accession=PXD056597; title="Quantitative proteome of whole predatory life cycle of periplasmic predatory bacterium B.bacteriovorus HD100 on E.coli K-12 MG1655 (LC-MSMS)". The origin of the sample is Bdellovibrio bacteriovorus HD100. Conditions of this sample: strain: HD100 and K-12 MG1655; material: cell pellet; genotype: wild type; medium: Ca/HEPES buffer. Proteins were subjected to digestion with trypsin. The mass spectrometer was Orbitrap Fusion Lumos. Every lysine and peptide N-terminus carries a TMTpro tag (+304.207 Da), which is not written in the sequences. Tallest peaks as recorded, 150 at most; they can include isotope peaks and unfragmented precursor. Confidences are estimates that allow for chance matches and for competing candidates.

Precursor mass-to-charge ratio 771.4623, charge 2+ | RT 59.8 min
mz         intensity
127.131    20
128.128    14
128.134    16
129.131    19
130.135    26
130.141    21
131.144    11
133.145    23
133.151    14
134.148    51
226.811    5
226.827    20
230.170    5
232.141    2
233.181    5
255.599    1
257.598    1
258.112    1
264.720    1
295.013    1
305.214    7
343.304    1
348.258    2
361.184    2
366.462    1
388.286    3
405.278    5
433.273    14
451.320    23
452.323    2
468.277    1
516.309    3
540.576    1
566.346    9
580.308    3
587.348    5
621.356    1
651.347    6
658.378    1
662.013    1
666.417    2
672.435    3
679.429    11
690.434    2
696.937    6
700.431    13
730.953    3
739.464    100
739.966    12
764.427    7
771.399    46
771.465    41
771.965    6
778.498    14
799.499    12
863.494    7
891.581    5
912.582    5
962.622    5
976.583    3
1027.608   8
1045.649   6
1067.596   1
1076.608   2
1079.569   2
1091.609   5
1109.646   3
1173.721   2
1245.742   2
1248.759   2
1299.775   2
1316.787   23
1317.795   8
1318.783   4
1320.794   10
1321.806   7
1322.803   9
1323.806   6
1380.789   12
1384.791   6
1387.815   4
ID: QM[Oxidation]AIVLDK - 0.99
Modified residues: oxidation on M2; Formula: C56[13C]14H122N12[15N]4O19S; Calculated monoisotopic mass: 1540.9144 Da; Precursor mass error: -2.8 ppm; Cleavages seen: 7 of 7; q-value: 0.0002; Source protein: Protein translocase subunit SecD (secD, Q6MKZ2); Measured neutral mass: 1540.910 Da
Assigned peaks: 739.464 -> precursor-CH4SO++ | 134.148 -> tag reporter | 771.465 -> precursor++ | 130.135 -> tag reporter | 451.320 -> y1 | 133.145 -> tag reporter | 130.141 -> tag reporter | 127.131 -> tag reporter | 129.131 -> tag reporter | 128.134 -> tag reporter | 778.498 -> y4 | 433.273 -> b1 | 133.151 -> tag reporter | 128.128 -> tag reporter | 700.431 -> b4-CH4SO | 799.499 -> b5-CH4SO | 739.966 -> precursor-CH4SO++ isotope | 679.429 -> y3 | 131.144 -> tag reporter | 566.346 -> y2 | 1027.608 -> b7-CH4SO | 764.427 -> b4 | 305.214 -> cleaved tag | 863.494 -> b5 | 1045.649 -> y7-CH4SO | 651.347 -> b3 | 771.965 -> precursor++ isotope | 1091.609 -> b7 | 587.348 -> b3-CH4SO | 912.582 -> b6-CH4SO | 405.278 -> a1 | 891.581 -> y5 | 962.622 -> y6 | 516.309 -> b2-CH4SO | 580.308 -> b2 | 976.583 -> b6 | 1109.646 -> y7 | 452.323 -> y1 isotope